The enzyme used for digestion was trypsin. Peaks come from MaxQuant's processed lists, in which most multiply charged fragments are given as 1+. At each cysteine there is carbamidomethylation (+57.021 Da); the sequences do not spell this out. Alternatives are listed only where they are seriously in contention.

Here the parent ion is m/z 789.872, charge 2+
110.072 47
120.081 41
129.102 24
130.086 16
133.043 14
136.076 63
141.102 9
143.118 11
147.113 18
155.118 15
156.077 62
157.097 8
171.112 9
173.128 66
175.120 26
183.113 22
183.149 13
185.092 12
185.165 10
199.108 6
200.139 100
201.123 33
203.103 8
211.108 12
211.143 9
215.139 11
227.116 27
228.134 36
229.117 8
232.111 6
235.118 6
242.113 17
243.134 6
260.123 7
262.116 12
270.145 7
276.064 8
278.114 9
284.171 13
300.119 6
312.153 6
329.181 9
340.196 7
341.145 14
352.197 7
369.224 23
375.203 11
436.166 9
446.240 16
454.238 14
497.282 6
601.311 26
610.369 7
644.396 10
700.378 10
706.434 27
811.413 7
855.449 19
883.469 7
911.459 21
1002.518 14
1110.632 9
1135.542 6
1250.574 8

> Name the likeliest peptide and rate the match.
NLTDCFQVFNIAH, very high, 99%

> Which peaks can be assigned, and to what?
* 110.072 = imm(H)
* 120.081 = imm(F)
* 133.043 = imm(C(cam))
* 156.077 = y1
* 200.139 = a2
* 211.108 = b2-NH3
* 227.116 = y2
* 228.134 = b2
* 312.153 = b3-NH3
* 329.181 = b3
* 340.196 = y3
* 375.203 = internal-FQV
* 436.166 = internal-CFQ
* 446.240 = internal-FNIA
* 454.238 = y4
* 601.311 = y5
* 700.378 = y6
* 811.413 = y7-NH3
* 1135.542 = y9
* 1250.574 = y10

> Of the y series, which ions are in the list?
y1, y2, y3, y4, y5, y6, y9 and y10.